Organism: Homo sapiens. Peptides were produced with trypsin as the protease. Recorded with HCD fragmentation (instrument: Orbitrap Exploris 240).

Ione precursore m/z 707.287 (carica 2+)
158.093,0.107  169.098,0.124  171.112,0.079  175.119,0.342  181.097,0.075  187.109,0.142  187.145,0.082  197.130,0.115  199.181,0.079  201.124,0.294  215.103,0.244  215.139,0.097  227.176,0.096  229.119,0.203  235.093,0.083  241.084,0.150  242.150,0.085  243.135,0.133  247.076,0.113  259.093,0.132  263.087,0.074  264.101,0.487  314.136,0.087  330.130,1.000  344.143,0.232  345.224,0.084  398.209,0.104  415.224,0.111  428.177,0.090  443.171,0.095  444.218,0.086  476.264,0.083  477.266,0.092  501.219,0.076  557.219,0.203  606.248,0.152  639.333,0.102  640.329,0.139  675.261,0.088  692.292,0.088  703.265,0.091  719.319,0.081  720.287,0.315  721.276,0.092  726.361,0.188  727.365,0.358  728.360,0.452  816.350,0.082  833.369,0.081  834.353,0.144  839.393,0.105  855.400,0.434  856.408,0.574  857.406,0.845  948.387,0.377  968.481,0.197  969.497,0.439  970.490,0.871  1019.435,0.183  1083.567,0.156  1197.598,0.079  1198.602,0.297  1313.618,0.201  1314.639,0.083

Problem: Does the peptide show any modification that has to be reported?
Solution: No, none.

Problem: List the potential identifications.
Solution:
* NPTDEYLDAMMN - firm, 99%

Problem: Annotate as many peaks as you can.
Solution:
y2	264.101
b4	428.177
b5	557.219
b6	720.287
b7	833.369
b8	948.387
b9	1019.435
y2-NH3	247.076
b6-NH3	703.265
b7-NH3	816.350
a6	692.292

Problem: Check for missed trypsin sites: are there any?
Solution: Missed sites: 0.

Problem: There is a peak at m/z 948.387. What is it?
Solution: What appears at m/z 948.387 is b8, namely the first 8 residues (NPTDEYLD), charge 1+.

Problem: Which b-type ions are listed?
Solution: b4, b5, b6, b7, b8 and b9.

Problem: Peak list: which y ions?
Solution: y2.